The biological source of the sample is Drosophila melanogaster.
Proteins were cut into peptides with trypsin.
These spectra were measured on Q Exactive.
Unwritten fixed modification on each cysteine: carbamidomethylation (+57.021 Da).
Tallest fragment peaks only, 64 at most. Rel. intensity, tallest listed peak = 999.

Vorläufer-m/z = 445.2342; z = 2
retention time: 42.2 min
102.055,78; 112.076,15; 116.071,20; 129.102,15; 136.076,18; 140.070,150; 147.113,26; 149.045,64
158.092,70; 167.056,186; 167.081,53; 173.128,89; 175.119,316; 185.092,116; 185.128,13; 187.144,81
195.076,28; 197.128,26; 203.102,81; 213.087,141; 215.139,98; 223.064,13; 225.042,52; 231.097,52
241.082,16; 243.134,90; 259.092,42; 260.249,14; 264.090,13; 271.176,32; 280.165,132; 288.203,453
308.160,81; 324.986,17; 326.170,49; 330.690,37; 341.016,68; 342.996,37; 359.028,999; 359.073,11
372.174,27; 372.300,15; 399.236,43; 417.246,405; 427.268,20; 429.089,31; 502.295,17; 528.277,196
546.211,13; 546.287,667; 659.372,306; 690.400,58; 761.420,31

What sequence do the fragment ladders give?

Precursor (2+) at m/z 445.2342: neutral mass 888.454 Da.

In the y series, reading runs from the C-terminus and begins at water plus a proton (19.018):
y1 175.119: +156.101 = R
y2 288.203: +113.084 = L/I
y3 417.246: +129.043 = E
y4 546.287: +129.041 = E
y5 659.372: +113.085 = L/I
From the final y ion to the whole peptide (MH+): 230.09 = a mass that would fit E + T, or M + V

The steps fix <230.09>LEELR, where a mass stands for residues that they leave open. Mass does not tell L from I, so L stands for either.

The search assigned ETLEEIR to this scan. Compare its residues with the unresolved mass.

ET weighs 230.090, for the gap of 230.09.
Its calculated mass is 888.455 Da, and the precursor gives 888.454.

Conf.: secure
What each peak is: 102.055 = a1; 158.092 = y1-17; 175.119 = y1; 187.144 = internal TL-28; 197.128 = internal TL-18; 203.102 = a2; 213.087 = b2-18; 215.139 = internal TL; 231.097 = b2; 241.082 = internal EE-18; 243.134 = internal LE; 259.092 = internal EE; 271.176 = y2-17; 288.203 = y2; 326.170 = b3-18; 372.174 = internal LEE; 399.236 = y3-18; 417.246 = y3; 528.277 = y4-18; 546.287 = y4; 659.372 = y5